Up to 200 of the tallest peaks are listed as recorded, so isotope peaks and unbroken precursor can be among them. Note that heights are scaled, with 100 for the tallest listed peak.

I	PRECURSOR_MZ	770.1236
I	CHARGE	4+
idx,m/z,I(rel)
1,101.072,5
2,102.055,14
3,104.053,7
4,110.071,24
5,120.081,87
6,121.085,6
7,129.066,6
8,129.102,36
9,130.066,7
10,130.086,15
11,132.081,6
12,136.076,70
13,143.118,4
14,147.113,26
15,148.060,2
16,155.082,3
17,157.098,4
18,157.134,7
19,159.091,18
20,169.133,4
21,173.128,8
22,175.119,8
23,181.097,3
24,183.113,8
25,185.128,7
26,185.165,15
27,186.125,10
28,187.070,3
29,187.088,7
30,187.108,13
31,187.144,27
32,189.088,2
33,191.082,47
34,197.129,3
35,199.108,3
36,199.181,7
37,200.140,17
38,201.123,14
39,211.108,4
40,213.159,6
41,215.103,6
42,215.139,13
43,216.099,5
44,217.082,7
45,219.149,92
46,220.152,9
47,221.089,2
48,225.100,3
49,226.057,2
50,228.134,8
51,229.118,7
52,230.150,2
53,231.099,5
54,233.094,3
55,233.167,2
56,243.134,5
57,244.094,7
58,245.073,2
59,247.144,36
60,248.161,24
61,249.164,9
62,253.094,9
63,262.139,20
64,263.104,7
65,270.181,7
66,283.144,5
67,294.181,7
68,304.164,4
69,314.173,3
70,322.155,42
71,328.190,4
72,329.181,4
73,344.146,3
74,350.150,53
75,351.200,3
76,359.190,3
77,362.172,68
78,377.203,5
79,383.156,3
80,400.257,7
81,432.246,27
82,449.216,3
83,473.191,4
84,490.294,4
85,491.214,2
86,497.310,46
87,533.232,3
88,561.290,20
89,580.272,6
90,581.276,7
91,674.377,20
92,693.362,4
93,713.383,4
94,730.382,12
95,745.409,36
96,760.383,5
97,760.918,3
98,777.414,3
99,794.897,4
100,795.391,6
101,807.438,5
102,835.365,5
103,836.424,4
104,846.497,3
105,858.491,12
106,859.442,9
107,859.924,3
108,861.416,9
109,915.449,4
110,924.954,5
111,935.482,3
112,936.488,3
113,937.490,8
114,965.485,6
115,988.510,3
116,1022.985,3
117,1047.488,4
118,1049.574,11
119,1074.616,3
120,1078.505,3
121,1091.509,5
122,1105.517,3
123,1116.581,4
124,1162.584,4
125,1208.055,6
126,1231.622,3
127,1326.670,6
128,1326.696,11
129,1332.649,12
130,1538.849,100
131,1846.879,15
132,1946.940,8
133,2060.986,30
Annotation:
* 147.113 = y1+
* 400.257 = y4+
* 497.310 = y5+
* 937.490 = y9+
* 965.485 = y17++
* 1208.055 = y21++
* 350.150 = b2+
* 449.216 = b3+
* 129.102 = y1-H2O+
* 130.086 = y1-NH3+
* 322.155 = a2+
* 329.181 = internal-TLN
* 351.200 = internal-PPGV
* 101.072 = immonium Q
* 102.055 = immonium E
* 104.053 = immonium M
* 110.071 = immonium H
* 120.081 = immonium F
* 136.076 = immonium Y
* 159.091 = immonium W
* 121.085 = immonium F iso1
Ranked matches:
#1 YWVTLNEQNYNFNHGFITAMHPPGVK: tentative, 45%
#2 YWVTLNEQNYNFNHGFLTAMHPPGVK: tentative, 45%
The I/L forms fit the peaks equally well.

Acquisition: The sample analysed here came from Bacillus subtilis subsp. subtilis str. 168. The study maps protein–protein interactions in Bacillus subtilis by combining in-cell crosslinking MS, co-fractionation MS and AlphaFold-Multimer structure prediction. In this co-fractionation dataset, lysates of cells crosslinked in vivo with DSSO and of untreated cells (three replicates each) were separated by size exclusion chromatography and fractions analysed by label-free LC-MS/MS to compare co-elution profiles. The sample: strain: 168. Proteins were digested with trypsin. Run on Q Exactive.